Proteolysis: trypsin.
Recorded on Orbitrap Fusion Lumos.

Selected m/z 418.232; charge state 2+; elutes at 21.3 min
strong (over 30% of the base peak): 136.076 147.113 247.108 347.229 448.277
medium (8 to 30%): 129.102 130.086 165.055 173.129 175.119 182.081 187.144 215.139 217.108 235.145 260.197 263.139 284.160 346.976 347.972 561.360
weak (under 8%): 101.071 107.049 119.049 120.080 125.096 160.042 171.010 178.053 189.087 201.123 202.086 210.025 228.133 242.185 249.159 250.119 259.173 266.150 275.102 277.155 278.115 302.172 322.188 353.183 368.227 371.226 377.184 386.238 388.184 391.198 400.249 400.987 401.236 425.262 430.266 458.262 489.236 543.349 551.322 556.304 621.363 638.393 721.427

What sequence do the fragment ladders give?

Precursor (2+) at m/z 418.232: neutral mass 834.449 Da.

From a start of water plus a proton (19.018), the y ions read from the C-terminal end:
y1 147.113: +128.095 = K
y2 260.197: +113.084 = L/I
y3 347.229: +87.032 = S
y4 448.277: +101.048 = T
y5 561.360: +113.083 = L/I
Step from the final y ion to the whole peptide (MH+): 274.10 = a gap that this step does not resolve

b ions read from the N-terminal end; the starting point is a proton (1.007):
b 275.102: +274.095 = a gap that this step does not resolve
b 388.184: +113.082 = L/I
b 489.236: +101.052 = T
Subtracting water and the last b ion from MH+: 328.21 = a gap that this step does not resolve

Putting the steps together: {274.095}LTSLK. This is not a full sequence. Read L as L or I.

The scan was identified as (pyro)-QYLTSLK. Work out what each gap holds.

274.095 Da is (pyro)-QY, whose residues add up to 274.095.
Whole peptide: calculated 834.449 Da, measured 834.449.

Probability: 99%
Matched peaks: 136.076 (imm Y), 448.277 (y4), 247.108 (a2), 347.229 (y3), 147.113 (y1), 260.197 (y2), 561.360 (y5), 187.144 (internal-LT-CO), 130.086 (y1-NH3), 129.102 (y1-H2O), 284.160 (internal-LTS-H2O), 215.139 (internal-LT), 173.129 (internal-SL-CO), 201.123 (internal-SL), 543.349 (y5-H2O), 249.159 (internal-YL-CO), 277.155 (internal-YL), 388.184 (b3), 489.236 (b4), 275.102 (b2), 430.266 (y4-H2O), 189.087 (internal-TS), 302.172 (internal-LTS), 101.071 (imm Q), 242.185 (y2-H2O)